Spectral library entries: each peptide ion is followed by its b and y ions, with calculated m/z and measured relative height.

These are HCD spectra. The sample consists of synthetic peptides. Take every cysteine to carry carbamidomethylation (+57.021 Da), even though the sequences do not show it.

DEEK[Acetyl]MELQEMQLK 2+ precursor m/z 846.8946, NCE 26
147.113;12 y1
245.077;21 b2
260.197;17 y2
374.119;13 b3
388.255;16 y3
519.296;20 y4
544.225;47 b4
575.286;1 y9^2
648.339;31 y5
660.339;12 y10^2
675.265;12 b5
724.860;7 y11^2
776.397;40 y6
804.308;17 b6
889.481;50 y7
917.392;8 b7
1018.524;81 y8
1045.451;2 b8
1149.564;100 y9
1174.493;7 b9
1305.534;2 b10
1319.670;21 y10
1448.712;4 y11

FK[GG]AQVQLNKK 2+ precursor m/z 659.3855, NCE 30
147.113;15 y1
275.208;10 y2
389.251;12 y3
390.214;23 b2
461.251;11 b3
502.335;15 y4
585.851;25 y9^2
630.393;13 y5
688.378;8 b5
729.462;16 y6
816.436;6 b6
857.520;20 y7
928.557;100 y8

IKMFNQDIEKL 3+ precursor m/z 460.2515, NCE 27
132.102;94 y1
242.186;30 b2
251.665;13 y4^2
260.197;81 y2
317.673;16 b5^2
373.227;11 b3
389.239;70 y3
439.215;7 b7^2
502.324;79 y4
520.295;17 b4
617.350;100 y5
624.326;8 b10^2
633.332;96 y10^2
634.338;37 b5
745.409;13 y6
859.452;16 y7
877.424;26 b7
1137.561;9 y9

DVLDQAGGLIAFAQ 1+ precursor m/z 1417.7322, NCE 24
328.187;1 b3
365.182;4 y3
436.219;5 y4
549.303;10 y5
571.272;4 b5
642.309;16 b6
662.387;8 y6
699.331;6 b7
719.409;9 y7
756.352;21 b8
776.430;26 y8
847.467;12 y9
869.436;100 b9
975.526;6 y10
982.520;100 b10
1053.557;77 b11
1090.553;5 y11
1200.626;63 b12
1203.637;4 y12
1271.663;44 b13

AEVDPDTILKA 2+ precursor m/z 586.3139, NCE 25
201.087;100 b2
218.150;15 y2
300.155;17 b3
331.234;6 y3
379.226;24 y7^2
415.182;18 b4
436.740;4 y8^2
444.318;3 y4
486.274;10 y9^2
545.366;4 y5
550.795;3 y10^2
660.393;3 y6
728.310;2 b7
757.445;91 y7
841.394;4 b8
872.472;70 y8
954.478;9 b9
971.541;85 y9
1082.573;2 b10
1100.583;2 y10

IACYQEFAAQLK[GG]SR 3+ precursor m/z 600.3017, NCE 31
175.119;12 y1
185.128;31 b2
262.151;36 y2
309.190;7 y4^2
345.159;21 b3
373.219;4 y5^2
408.738;9 y6^2
444.257;5 y7^2
504.289;85 y3
517.791;6 y8^2
617.373;100 y4
636.281;9 b5
646.341;5 y10^2
727.873;4 y11^2
745.432;95 y5
765.324;52 b6
807.888;10 y12^2
816.469;100 y6
843.407;13 y13^2
887.506;70 y7
912.392;20 b7
983.429;12 b8
1034.574;46 y8
1163.617;33 y9
1291.675;12 y10

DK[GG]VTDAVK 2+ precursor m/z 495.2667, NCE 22
147.113;24 y1
246.181;6 y2
317.218;11 y3
358.172;39 b2
432.245;10 y4
437.753;47 y7^2
457.241;23 b3
533.293;43 y5
558.288;3 b4
632.361;100 y6
673.315;10 b5
744.352;4 b6
843.421;25 b7